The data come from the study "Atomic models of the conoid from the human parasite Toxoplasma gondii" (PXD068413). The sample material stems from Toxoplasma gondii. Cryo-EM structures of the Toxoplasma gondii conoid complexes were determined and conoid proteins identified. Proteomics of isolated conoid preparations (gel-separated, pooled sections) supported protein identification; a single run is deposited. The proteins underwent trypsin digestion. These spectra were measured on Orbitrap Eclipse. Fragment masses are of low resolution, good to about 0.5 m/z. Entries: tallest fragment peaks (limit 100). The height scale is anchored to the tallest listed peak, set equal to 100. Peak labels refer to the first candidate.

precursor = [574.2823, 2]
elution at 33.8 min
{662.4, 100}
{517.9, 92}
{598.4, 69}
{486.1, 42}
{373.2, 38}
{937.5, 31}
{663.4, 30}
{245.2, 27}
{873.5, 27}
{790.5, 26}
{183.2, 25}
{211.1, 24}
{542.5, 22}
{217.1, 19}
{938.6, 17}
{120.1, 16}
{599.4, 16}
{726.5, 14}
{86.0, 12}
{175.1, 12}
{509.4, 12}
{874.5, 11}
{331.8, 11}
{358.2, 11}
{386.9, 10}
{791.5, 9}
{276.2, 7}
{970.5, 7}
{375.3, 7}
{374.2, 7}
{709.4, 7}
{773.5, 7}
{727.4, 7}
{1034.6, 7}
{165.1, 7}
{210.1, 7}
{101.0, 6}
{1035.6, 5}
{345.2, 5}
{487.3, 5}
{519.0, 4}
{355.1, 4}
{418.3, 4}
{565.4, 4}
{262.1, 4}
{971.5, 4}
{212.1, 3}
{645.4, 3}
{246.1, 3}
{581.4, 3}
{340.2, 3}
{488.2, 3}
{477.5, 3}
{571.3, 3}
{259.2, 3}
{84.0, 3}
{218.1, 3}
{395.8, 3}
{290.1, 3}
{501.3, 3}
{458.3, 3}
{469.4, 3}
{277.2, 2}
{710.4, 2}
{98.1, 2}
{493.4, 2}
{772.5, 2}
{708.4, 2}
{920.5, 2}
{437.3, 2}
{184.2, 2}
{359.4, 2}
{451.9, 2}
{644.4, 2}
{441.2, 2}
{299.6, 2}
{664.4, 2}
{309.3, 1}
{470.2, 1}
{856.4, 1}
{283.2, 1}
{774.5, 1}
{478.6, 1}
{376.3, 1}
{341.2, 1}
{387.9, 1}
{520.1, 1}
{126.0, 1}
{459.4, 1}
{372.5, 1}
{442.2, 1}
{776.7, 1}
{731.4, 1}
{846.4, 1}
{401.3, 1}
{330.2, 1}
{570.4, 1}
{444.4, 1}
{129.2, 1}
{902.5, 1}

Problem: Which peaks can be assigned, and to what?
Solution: 120.1 (F immonium), 175.1 (y(1)), 183.2 (a(2)), 211.1 (b(2)), 290.1 (y(2)), 331.8 (y(5)^2+), 340.2 (b(3)-18), 358.2 (b(3)), 359.4 (b(3) isotope), 386.9 (y(6)-18^2+), 395.8 (y(6)^2+), 418.3 (y(3)), 458.3 (a(4)), 486.1 (b(4)), 487.3 (b(4) isotope), 517.9 (y(8)^2+), 645.4 (y(5)-17), 662.4 (y(5)), 663.4 (y(5) isotope), 772.5 (y(6)-18), 790.5 (y(6)), 791.5 (y(6) isotope), 937.5 (y(7)), 938.6 (y(7) isotope), 1034.6 (y(8)), 1035.6 (y(8) isotope)

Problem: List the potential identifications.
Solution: LPFQPM[+15.9949]QDR
Confidence: almost certain

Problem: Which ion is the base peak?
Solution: The signal at m/z 662.4 corresponds to y(5), namely the last 5 residues (PMQDR), charge 1+.

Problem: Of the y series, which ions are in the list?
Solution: y1, y2, y3, y5, y6, y7 and y8.

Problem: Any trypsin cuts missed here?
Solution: It has none.